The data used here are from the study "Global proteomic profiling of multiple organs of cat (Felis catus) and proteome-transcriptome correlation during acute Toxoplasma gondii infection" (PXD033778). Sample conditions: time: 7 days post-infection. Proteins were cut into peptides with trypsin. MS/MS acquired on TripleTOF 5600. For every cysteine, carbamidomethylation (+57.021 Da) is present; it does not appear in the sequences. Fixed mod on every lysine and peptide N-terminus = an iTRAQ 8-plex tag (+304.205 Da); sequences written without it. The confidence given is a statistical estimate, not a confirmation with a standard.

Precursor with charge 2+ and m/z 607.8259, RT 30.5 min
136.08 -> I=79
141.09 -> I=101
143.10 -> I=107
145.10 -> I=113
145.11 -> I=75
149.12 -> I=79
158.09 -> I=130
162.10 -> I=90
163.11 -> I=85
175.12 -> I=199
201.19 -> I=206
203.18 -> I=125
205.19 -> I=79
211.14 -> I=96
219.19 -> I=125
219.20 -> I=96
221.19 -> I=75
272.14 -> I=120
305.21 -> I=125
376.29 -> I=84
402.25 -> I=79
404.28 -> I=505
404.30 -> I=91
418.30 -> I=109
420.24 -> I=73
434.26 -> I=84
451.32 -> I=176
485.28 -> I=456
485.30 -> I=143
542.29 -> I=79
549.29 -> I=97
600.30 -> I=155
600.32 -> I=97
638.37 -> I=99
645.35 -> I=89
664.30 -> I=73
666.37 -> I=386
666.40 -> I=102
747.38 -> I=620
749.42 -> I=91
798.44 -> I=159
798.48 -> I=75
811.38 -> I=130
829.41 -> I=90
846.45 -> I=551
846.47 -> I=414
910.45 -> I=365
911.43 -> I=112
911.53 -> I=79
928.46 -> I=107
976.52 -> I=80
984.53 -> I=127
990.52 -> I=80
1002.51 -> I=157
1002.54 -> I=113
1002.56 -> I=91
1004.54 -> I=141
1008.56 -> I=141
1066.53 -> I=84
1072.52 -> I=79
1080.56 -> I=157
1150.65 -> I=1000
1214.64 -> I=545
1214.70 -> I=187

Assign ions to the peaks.
* 175.12 = y1 +R
* 402.25 = y3 +LN
* 549.29 = y4 +M[Oxidation]
* 664.30 = y5 +D
* 811.38 = y6 +F
* 404.28 = b1 +V
* 666.37 = b3 +FD
* 158.09 = y1-17
* 272.14 = y2-17
* 747.38 = y6-64
* 638.37 = a3

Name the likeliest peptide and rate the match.
1) VFDM[Oxidation]LNR	0.99

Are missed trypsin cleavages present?
Zero.

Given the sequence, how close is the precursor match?
Calculation gives m/z 607.8289, hence an error of -4.9 ppm.

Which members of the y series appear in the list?
y1, y3, y4, y5 and y6.